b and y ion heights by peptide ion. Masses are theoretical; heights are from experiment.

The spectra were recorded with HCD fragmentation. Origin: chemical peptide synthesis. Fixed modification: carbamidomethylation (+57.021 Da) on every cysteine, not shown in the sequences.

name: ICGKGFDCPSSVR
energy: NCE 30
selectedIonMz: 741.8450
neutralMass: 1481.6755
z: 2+
Mz: [175.1190,274.1220,331.1435,459.2384,516.2599,545.3042,576.7770,605.2877,663.3283,685.3030,705.3348,778.3552,820.3618,967.4302,1024.4517,1152.5466,1209.5681]
height: [9,25,3,5,6,20,19,38,6,95,52,11,28,20,100,9,52]
label: ["y1","b2","b3","b4","b5","y5","y10 2+","y11 2+","b6","y12 2+","y6","b7","y7","y8","y9","y10","y11"]

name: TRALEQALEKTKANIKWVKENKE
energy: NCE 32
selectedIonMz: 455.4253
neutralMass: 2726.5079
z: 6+
Mz: [148.0604,165.1002,258.1561,276.1554,286.1635,324.1716,329.1932,390.1983,442.2773,457.2648,466.7455,496.2841,519.2409,529.9666,530.7929,571.3198,572.6649,599.3511,615.6791,644.3564,647.3359,653.3738,677.0529,679.8750,699.3784,720.9121,743.9225,746.4043,794.4463,858.4938,932.4836,1060.5786]
height: [35,3,62,14,9,5,100,14,93,4,9,6,12,6,7,57,11,9,17,6,36,11,9,13,8,5,4,17,14,6,18,6]
label: ["y1","b3 2+","b2","y2","b5 2+","y5 2+","b3","y3","b4","b12 3+","y7 2+","y12 3+","y4","y13 3+","y8 2+","b5","y14 3+","b16 3+","y15 3+","y10 2+","y5","y16 3+","y17 3+","y11 2+","b6","b13 2+","y12 2+","y6","y13 2+","y14 2+","y7","y8"]

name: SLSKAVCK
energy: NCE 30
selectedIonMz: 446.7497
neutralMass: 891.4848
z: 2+
Mz: [147.1128,201.1234,307.1435,346.6916,403.2336,477.2490,692.3760]
height: [38,15,19,14,16,21,100]
label: ["y1","b2","y2","y6 2+","y7 2+","y4","y6"]

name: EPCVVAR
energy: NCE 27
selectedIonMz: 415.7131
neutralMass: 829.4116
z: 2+
Mz: [175.1190,227.1026,246.1561,302.6654,345.2245,351.1918,387.1333,444.2929,604.3235,701.3763]
height: [15,1,50,19,100,16,1,43,52,1]
label: ["y1","b2","y2","y5 2+","y3","y6 2+","b3","y4","y5","y6"]

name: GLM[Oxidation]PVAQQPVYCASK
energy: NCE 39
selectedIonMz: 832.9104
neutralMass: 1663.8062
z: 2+
Mz: [147.1128,171.1128,234.1448,305.1819,318.1482,415.2010,465.2126,514.2694,628.2759,727.3444,824.3971,952.4557,1151.5514,1250.6198,1347.6726]
height: [10,66,30,21,33,6,50,3,54,3,100,3,16,3,9]
label: ["y1","b2","y2","y3","b3","b4","y4","b5","y5","y6","y7","y8","y10","y11","y12"]

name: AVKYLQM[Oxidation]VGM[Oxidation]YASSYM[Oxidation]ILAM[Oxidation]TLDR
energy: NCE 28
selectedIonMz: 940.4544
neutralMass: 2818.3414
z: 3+
Mz: [175.1190,290.1459,403.2299,504.2776,575.3552,577.2908,629.8121,651.3130,673.3282,694.3411,703.4138,722.3502,835.4342,936.4225,948.5182,949.5176,1095.5537,1158.5427,1258.6171,1387.6748,1432.6810]
height: [21,35,10,33,18,31,12,35,11,11,14,99,100,16,57,56,50,13,24,16,33]
label: ["y1","y2","y3","y4","b5","b10 2+","y10 2+","y5","y11 2+","b12 2+","b6","y6","y7","b16 2+","y8","b8","y9","b20 2+","y10","b12","y12"]

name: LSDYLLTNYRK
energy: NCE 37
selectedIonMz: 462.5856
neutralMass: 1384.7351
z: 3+
Mz: [147.1128,201.1234,303.2139,316.1503,341.1876,397.7296,454.2716,466.2773,479.2137,535.8033,580.3202,592.2977,620.3220,636.8328,681.3679,794.4519,907.5359,1070.5994]
height: [5,10,5,8,5,7,4,10,8,3,25,1,1,1,95,100,39,7]
label: ["y1","b2","y2","b3","y5 2+","y6 2+","y7 2+","y3","b4","y8 2+","y4","b5","b10 2+","y10 2+","y5","y6","y7","y8"]

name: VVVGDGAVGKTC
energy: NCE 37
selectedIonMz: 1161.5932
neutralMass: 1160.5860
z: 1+
Mz: [179.0485,199.1441,280.0962,298.2125,355.2340,408.1911,465.2126,527.2824,564.2810,598.3195,692.3396]
height: [26,100,90,12,5,41,52,8,14,16,7]
label: ["y1","b2","y2","b3","b4","y3","y4","b6","y5","b7","y7"]

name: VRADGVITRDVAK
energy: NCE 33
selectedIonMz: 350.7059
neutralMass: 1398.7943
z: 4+
Mz: [147.1128,218.1499,256.1768,317.2183,327.2139,345.2007,401.7427,432.2453,442.2408,451.2769,499.2623,588.3464,598.3307,689.3940,802.4781,812.4625]
height: [99,25,17,10,7,27,44,4,37,5,100,19,14,18,5,4]
label: ["y1","y2","b2","y3","b3","y6 2+","y7 2+","y4","b4","y8 2+","b5","y5","b6","y6","y7","b8"]

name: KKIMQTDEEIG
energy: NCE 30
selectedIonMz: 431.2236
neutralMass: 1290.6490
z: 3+
Mz: [129.1022,189.1234,257.1972,315.1938,370.2813,423.2311,487.7524,501.3217,552.2737,608.8157,629.3803,730.4280,845.4550,974.4976,1103.5402]
height: [38,34,9,1,13,56,56,12,100,2,14,8,15,24,14]
label: ["b2 2+","y2","b2","b5 2+","b3","b7 2+","b8 2+","b4","b9 2+","b10 2+","b5","b6","b7","b8","b9"]

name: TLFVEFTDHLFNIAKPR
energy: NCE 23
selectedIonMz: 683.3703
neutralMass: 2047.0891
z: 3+
Mz: [175.1190,215.1390,272.1717,292.6976,349.7190,362.2074,400.2667,423.2532,461.2758,471.3038,479.7953,548.3247,584.3879,590.3184,602.3058,605.8382,656.3621,675.8401,698.4308,729.8962,732.8615,737.3868,789.4036,794.4175,843.9517,845.4992,888.9696,917.4860,953.4615,958.5833,974.0280,1095.6422,1203.6045,1464.7158]
height: [4,36,1,1,1,17,1,1,5,3,1,2,1,2,1,2,7,1,2,17,2,1,1,38,42,1,1,100,1,1,1,1,1,1]
label: ["y1","b2","y2","y5 2+","y6 2+","b3","y3","y7 2+","b4","y4","y8 2+","y9 2+","y5","b5","b10 2+","y10 2+","y11 2+","b11 2+","y6","y12 2+","b12 2+","b6","b13 2+","y13 2+","y14 2+","y7","b15 2+","y15 2+","b8","y8","y16 2+","y9","b10","b12"]